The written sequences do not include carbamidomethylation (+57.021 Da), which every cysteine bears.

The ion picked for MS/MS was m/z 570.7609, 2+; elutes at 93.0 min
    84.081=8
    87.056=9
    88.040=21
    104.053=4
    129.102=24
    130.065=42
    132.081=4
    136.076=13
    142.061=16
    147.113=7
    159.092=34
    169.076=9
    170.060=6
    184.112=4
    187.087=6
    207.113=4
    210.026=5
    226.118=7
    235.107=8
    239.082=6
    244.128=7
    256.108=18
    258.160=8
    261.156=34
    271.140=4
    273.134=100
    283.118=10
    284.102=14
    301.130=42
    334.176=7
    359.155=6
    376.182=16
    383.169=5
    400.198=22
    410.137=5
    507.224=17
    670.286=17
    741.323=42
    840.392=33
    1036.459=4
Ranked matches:
  NWVAYMDNK - very high, 99%
Modifications: none
Precursor error: +0.2 ppm
Matched intensity: 78%
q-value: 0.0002
From protein: Uncharacterized protein (LtaPh_2206691, A0A640KGV0)
Position in protein: 253-261
Organism: Leishmania tarentolae
Precursor neutral mass: 1139.507 Da
Order not shown by the fragments: N1-W2
Fragment assignments:
mz,ion
147.113,y1
261.156,y2
376.182,y3
507.224,y4
670.286,y5
741.323,y6
840.392,y7
301.130,b2
400.198,b3
129.102,y1-H2O
244.128,y2-NH3
359.155,y3-NH3
283.118,b2-H2O
284.102,b2-NH3
383.169,b3-NH3
87.056,a1
273.134,a2
207.113,int AY-CO
235.107,int AY
334.176,int VAY
410.137,int YMD
84.081,Imm-K-NH3
88.040,Imm-D
104.053,Imm-M
136.076,Imm-Y
159.092,Imm-W

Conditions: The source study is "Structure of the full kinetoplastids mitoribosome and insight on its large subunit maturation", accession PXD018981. Organisms in this study: Leishmania tarentolae and Trypanosoma cruzi cruzi. Digest: trypsin. The mass spectrometer was Q Exactive.